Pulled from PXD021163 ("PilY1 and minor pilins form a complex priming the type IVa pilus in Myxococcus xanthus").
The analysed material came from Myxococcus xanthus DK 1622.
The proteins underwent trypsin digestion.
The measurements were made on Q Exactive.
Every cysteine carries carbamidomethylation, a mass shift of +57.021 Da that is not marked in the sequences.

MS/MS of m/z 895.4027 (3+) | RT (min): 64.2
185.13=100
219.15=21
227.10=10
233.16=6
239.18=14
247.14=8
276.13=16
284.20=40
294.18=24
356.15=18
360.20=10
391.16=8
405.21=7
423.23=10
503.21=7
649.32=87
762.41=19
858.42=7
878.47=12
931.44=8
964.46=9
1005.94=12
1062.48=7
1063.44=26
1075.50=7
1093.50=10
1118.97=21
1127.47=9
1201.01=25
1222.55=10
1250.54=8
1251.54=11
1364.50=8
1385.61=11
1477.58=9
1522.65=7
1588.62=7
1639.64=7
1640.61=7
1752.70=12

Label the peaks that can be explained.
294.18	y2+
423.23	y3+
649.32	y5+
762.41	y6+
964.46	y8+
1093.50	y9+
1222.55	y10+
1385.61	y11+
1522.65	y12+
1005.94	y17++
1063.44	y18++
1127.47	y19++
1201.01	y20++
1250.54	y21++
185.13	b2+
284.20	b3+
1075.50	b10+
405.21	y3-H2O+
1118.97	y19-NH3++
219.15	int VF-CO
227.10	int PE
247.14	int VF
276.13	int FQ
356.15	int PEE
391.16	int FQD
503.21	int PEEF

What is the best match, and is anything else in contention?
ALVFQDSEQGSHYEESDIPEEFK (confidence 99%)

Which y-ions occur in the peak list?
y2, y3, y5, y6, y8, y9, y10, y11, y12, y17, y18, y19, y20 and y21.

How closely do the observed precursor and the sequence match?
With a calculated m/z of 895.4048, the error comes to -2.3 ppm.

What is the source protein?
Elongation factor G 2 (fusA2, Q1D777), residues 187 to 209.

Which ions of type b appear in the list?
b2, b3 and b10.